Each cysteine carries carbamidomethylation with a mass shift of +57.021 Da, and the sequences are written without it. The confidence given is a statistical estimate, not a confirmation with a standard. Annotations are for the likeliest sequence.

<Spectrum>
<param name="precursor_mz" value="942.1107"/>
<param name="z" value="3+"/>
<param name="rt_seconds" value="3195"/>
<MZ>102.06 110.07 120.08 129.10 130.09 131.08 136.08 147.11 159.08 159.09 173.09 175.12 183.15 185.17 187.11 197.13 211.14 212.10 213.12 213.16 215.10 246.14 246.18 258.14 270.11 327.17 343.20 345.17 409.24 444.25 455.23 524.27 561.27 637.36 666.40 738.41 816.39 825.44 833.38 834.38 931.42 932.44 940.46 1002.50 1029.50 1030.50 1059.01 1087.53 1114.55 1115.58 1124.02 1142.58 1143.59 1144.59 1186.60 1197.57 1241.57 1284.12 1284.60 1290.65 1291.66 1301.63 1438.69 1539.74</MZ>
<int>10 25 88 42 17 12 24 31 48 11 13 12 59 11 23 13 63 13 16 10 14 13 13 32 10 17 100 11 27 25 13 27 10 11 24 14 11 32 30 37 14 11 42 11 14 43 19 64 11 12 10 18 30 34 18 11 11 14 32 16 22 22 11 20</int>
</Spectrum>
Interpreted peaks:
102.06,E immonium
120.08,F immonium
129.10,y1-H2O
130.09,y1-NH3
131.08,a2
136.08,Y immonium
147.11,y1
159.08,b2
187.11,internal VS
215.10,internal DV
246.18,y2
258.14,b3
270.11,internal GPD
327.17,b4-H2O
409.24,y3
524.27,y4
561.27,b6-H2O
637.36,y5
738.41,y6
825.44,y7
940.46,y8
1030.50,y18++
1059.01,y19++
1087.53,y9
1186.60,y10
1284.60,y11-NH3
1301.63,y11
Interpretation: TGVSSFEGPDGKFDVDVFDSTIDYVK
Certainty: almost certain, 99%
Calculated mass: 2823.3127 Da
Error: -0.9 ppm
Measured neutral mass: 2823.310 Da
Order taken from the database: T1-G2, S4-E7, P9-V15

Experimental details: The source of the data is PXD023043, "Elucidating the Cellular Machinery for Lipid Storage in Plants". Species sampled: Nicotiana benthamiana. Sample conditions: material: leaf GFP affinity capture eluate; extract: GFP-Trap pull-down, in-gel trypsin digest. Protein digestion was performed with trypsin. Measurements were performed with Q Exactive as the instrument.